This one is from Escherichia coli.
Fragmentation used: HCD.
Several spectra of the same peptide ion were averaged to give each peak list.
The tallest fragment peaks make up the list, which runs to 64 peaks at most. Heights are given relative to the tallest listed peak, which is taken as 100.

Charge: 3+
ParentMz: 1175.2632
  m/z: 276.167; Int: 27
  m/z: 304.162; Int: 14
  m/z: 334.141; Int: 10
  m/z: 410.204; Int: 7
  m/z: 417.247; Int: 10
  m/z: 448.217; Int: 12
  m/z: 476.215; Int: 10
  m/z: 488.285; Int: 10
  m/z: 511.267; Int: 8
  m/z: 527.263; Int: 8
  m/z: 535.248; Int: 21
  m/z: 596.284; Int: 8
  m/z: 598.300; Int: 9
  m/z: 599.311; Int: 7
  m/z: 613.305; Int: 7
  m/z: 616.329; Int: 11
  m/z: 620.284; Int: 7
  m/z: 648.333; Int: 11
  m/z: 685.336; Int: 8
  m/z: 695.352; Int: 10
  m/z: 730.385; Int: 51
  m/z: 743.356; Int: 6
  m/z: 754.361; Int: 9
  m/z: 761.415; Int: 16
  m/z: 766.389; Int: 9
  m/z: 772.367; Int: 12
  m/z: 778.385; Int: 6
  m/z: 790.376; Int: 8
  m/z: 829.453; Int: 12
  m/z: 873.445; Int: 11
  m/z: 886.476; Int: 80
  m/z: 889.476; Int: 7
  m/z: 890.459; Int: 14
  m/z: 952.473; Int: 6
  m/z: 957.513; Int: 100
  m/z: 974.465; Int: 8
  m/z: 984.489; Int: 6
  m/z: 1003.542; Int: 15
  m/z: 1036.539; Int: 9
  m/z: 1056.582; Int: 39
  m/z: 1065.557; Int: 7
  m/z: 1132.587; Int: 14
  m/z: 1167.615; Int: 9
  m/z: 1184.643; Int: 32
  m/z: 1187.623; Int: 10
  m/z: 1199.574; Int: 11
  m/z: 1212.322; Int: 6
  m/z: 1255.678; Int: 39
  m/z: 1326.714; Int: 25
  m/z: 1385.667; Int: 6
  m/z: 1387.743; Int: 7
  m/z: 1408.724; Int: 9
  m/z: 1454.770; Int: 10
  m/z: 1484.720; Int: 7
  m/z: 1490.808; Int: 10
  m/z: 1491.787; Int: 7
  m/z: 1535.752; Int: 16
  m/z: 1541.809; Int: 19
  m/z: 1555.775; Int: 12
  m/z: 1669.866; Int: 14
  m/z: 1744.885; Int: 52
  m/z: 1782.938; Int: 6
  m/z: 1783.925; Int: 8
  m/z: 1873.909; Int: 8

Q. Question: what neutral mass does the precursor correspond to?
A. It is 3522.768 Da, since (m/z − 1.00728) × 3 gives that value.

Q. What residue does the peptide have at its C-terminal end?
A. R (arginine).

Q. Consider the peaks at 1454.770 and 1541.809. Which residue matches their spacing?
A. The gap is 87.039, which matches serine (S), residue mass 87.032.

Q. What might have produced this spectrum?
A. LMGAATASSPSPQWVAWLQSQAAQVAGVNQAIER, probability 99%

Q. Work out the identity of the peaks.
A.
ion	m/z
y2	304.162
y3	417.247
y4	488.285
y6	730.385
y7	829.453
y8	886.476
y9	957.513
y10	1056.582
y11	1184.643
y12	1255.678
y13	1326.714
y14	1454.770
y15	1541.809
y16	1669.866
y17	1782.938
b9	790.376
b11	974.465
b13	1199.574
b14	1385.667
b15	1484.720
b16	1555.775
y5-NH3	599.311
y11-NH3	1167.615
b6-H2O	527.263
b7-H2O	598.300
b8-H2O	685.336
b9-H2O	772.367
int. PSPQ	410.204
int. PQWV	511.267
int. PSPQW	596.284
int. PSPQWV	695.352
y17 iso1	1783.925